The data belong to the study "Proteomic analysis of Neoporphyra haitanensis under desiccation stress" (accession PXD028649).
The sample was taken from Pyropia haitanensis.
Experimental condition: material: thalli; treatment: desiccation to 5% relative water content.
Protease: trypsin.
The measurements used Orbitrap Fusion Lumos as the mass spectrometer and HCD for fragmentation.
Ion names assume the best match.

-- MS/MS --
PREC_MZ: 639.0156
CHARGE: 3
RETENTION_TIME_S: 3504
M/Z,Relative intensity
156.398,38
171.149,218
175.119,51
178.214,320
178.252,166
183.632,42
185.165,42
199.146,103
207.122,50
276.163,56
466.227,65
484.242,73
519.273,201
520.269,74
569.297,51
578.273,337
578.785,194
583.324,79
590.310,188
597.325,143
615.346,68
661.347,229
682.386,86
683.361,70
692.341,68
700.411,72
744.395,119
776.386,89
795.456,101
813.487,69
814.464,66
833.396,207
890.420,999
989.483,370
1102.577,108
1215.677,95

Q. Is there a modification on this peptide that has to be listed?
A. No, nothing to report.

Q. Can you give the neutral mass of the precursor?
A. Multiplying (m/z − 1.00728) by 3 gives a neutral mass of 1914.025 Da.

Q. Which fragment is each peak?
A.
175.119  y(1)
519.273  y(4)
590.310  y(5)
776.386  y(7)
833.396  y(8)
890.420  y(9)
989.483  y(10)
1102.577  y(11)
1215.677  y(12)
199.146  b(2)
813.487  b(8)
569.297  b(6)-H2O
682.386  b(7)-H2O
795.456  b(8)-H2O
171.149  a(2)

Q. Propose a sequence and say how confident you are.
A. VVSVDSILLVGGADAGWTR (98%)

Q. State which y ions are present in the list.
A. y1, y4, y5, y7, y8, y9, y10, y11 and y12.

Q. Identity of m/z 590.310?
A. m/z 590.310 is identified as y(5), representing the last 5 residues (AGWTR), charge 1+.